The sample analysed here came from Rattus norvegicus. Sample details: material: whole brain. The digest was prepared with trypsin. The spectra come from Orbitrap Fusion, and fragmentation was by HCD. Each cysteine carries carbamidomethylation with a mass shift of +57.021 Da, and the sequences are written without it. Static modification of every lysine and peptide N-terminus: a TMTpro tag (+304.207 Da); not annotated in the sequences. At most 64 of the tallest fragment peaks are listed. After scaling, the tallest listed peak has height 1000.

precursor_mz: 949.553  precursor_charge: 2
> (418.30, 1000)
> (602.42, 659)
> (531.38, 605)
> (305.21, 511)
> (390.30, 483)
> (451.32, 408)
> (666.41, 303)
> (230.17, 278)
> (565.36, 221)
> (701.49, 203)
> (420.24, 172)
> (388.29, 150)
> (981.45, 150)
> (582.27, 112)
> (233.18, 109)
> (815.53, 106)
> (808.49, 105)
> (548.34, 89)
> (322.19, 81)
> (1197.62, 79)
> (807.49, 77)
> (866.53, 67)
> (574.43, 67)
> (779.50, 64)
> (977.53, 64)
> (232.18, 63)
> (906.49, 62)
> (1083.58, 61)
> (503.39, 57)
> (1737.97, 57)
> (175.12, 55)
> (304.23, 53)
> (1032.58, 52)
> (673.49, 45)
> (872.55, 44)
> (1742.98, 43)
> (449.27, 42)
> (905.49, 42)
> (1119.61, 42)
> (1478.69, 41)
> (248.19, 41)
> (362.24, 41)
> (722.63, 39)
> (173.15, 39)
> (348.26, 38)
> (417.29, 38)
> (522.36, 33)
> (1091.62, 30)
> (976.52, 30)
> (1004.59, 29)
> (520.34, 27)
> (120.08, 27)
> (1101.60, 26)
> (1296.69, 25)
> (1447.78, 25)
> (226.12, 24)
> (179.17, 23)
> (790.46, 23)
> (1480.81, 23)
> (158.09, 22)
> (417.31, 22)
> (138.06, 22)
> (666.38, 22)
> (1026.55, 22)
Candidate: ILAVNGCSITNK (firm, 99%)
Elemental formula: C70[13C]14H146N18[15N]4O24S; Bond coverage: 11 of 11; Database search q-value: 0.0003; Measured neutral mass: 1897.091 Da; Residues the ladder does not order: none
Assignments:
ion	m/z
whole tag	305.21
a_1	390.30
b_1	418.30
y_1	451.32
a_2	503.39
b_2	531.38
y_2-17	548.34
y_2	565.36
a_3	574.43
b_3	602.42
y_3	666.41
a_4	673.49
b_4	701.49
y_4	779.50
b_5	815.53
y_5	866.53
b_6	872.55
a_7	1004.59
y_6	1026.55
b_7	1032.58
y_7	1083.58
a_8	1091.62
b_8-18	1101.60
b_8	1119.61
y_8	1197.62
y_9	1296.69
b_11	1447.78
y_11	1480.81